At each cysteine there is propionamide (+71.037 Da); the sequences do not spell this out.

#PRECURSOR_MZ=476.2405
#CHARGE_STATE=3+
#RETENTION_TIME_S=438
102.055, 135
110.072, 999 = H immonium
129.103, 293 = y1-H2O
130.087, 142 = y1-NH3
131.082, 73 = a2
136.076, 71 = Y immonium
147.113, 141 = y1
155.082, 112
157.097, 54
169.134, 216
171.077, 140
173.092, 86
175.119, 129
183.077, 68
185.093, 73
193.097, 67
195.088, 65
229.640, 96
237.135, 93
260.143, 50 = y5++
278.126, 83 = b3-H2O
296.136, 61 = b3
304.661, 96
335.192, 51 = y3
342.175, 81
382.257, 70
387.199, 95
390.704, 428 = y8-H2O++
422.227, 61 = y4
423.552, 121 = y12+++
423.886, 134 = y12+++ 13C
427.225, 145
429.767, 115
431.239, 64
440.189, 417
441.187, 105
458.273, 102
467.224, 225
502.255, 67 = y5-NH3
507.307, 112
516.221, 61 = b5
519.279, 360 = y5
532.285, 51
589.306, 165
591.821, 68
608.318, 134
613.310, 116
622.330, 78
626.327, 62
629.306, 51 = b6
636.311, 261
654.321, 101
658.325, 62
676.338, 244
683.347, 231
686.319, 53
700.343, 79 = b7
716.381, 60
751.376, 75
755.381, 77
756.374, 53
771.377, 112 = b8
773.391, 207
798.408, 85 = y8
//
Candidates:
* SAHGYIAAHPSSTK (prob. 0.99)
Formula: C62H95N19O20
Calculated monoisotopic mass: 1425.7001 Da
Matched intensity: 41%
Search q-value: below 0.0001
Organism: Homo sapiens

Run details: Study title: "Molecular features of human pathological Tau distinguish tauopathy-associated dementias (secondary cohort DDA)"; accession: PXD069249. Taxon: Homo sapiens. Brain homogenised, sarkosyl-insoluble fraction isolated, FASP digestion with trypsin, C18 desalting; nanoLC (120 min gradient, C18) on Q Exactive, label-free DDA with HCD. Experimental condition: material: brain tissue, Brodmann area 39; extract: sarkosyl-insoluble fraction; clinical group: Pick's disease. Protease used: trypsin. Measured on Q Exactive HF (HCD).